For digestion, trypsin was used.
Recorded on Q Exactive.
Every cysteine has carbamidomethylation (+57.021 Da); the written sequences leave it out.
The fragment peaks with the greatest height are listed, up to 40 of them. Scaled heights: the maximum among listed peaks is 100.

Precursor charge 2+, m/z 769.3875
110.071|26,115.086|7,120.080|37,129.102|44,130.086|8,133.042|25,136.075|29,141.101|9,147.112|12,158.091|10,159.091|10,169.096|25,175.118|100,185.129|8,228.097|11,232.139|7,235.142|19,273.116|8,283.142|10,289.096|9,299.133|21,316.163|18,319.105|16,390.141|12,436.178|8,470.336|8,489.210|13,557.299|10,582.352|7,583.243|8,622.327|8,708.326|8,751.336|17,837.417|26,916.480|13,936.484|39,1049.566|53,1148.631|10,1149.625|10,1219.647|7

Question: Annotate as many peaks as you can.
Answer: y(1) +R = 175.118, y(5) = 622.327, y(7) +NT = 837.417, y(8) +V = 936.484, y(9) +L = 1049.566, y(10) +V = 1148.631, b(3) +TGC = 319.105, b(4) +A = 390.141, b(5) +V = 489.210, y(1)-NH3 = 158.091, int(GCA) = 289.096, immonium F = 120.080, immonium C(cam) = 133.042, y(10) isotope = 1149.625

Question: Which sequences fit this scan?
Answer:
1. TGCAVLVNTSFNVR (99%)

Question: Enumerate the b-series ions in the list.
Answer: b3, b4 and b5.